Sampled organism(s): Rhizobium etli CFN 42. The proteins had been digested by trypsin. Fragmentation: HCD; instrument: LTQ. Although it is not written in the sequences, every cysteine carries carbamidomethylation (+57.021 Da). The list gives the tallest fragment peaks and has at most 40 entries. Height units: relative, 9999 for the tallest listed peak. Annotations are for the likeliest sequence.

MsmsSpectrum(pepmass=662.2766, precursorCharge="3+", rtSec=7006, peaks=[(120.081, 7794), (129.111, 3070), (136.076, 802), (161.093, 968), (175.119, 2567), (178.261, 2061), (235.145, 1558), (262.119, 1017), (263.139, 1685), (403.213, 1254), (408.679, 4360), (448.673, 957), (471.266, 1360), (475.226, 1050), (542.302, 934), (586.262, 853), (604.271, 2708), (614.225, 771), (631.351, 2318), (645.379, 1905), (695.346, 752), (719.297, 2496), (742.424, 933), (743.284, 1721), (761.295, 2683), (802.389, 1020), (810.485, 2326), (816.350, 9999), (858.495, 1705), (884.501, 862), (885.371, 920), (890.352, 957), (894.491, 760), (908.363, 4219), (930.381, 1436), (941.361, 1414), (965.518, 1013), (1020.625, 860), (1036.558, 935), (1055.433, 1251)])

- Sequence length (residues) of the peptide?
  16 residues long.

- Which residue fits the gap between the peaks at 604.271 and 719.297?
  The step is 115.026; aspartate (D) has residue mass 115.027 and matches it.

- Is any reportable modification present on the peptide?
  No modifications to list.

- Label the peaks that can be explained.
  {"Imm-F": 120.081, "y1": 175.119, "int(FN)": 262.119, "y7(2+)": 408.679, "y4": 475.226, "y5-18": 586.262, "y5": 604.271, "b5": 614.225, "y6": 719.297, "b6-18": 743.284, "b6": 761.295, "y7": 816.350, "b7-18": 890.352, "b7": 908.363, "b8": 1055.433}

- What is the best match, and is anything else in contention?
  EMHDTFFFNPDENGER
ID confidence: 99%

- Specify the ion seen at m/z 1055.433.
  m/z 1055.433 is assigned as b8, that is, the first 8 residues (EMHDTFFF), charge 1+.

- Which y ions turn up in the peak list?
  y1, y4, y5, y6 and y7.